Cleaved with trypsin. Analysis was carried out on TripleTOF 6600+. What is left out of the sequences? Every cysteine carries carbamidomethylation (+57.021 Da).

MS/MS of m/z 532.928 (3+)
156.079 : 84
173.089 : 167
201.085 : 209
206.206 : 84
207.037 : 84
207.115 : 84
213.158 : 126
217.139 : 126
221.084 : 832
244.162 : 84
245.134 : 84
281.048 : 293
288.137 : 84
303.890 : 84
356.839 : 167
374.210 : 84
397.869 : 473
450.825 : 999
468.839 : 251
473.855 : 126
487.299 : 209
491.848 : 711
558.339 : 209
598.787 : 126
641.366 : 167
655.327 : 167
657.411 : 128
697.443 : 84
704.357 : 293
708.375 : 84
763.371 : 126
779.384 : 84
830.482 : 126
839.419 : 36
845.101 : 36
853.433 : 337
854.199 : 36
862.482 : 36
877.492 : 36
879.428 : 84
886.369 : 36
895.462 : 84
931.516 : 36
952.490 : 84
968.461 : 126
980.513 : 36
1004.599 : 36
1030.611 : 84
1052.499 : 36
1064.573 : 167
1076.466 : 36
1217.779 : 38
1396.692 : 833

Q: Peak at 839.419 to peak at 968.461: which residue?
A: Delta = 129.042; match: glutamate (E) (residue mass 129.043).

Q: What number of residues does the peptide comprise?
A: It has 13 residues.

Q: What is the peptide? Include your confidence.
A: AESLLDEDYVMRR, high

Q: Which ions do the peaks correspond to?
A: 1396.692 y(11) | 201.085 b(2) | 655.327 y(10)^2+ | 598.787 y(9)^2+ | 763.371 y(12)^2+ | 968.461 y(7) | 839.419 y(6)

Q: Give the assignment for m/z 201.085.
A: It is b(2) at m/z 201.085: the first 2 residues (AE), charge 1+.

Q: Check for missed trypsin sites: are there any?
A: 1, after R12.

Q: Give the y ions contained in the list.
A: y6, y7, y9, y10, y11 and y12.